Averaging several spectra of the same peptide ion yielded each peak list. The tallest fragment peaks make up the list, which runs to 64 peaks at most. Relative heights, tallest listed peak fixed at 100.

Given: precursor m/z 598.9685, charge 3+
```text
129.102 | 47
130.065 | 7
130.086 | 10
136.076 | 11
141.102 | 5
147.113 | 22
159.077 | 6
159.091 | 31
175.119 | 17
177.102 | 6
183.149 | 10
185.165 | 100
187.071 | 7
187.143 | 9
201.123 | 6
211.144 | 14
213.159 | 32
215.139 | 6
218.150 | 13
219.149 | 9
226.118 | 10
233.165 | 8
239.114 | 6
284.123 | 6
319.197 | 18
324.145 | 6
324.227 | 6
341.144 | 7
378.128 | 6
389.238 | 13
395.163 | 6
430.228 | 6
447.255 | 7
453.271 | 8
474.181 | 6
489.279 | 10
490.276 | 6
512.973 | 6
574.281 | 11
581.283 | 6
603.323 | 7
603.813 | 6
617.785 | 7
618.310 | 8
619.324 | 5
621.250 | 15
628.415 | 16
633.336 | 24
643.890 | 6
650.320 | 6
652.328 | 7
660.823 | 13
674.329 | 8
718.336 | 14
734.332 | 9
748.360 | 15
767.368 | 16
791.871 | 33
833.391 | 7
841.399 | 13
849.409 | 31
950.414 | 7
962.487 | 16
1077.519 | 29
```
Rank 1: IVFDDKDITDWQTAK - 0.55 / IVFDN(deam)KDITDWQTAK - 0.35
Fragment ions (first sequence): y(1)-18 at 129.102 | y(1)-17 at 130.086 | y(1) at 147.113 | imm. W at 159.091 | a(2) at 185.165 | internal-IT-28 at 187.143 | y(2)-17 at 201.123 | b(2) at 213.159 | internal-IT at 215.139 | y(2) at 218.150 | y(3) at 319.197 | internal-FDD at 378.128 | y(4)-17 at 430.228 | y(4) at 447.255 | internal-DDKD at 474.181 | y(5) at 633.336 | y(11)^2 at 660.823 | y(12)^2 at 718.336 | y(6) at 748.360 | y(13)^2 at 791.871 | y(14)^2 at 841.399 | y(7) at 849.409 | y(8) at 962.487 | y(9) at 1077.519

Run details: The sample was sourced from Escherichia coli. Fragmentation type: HCD.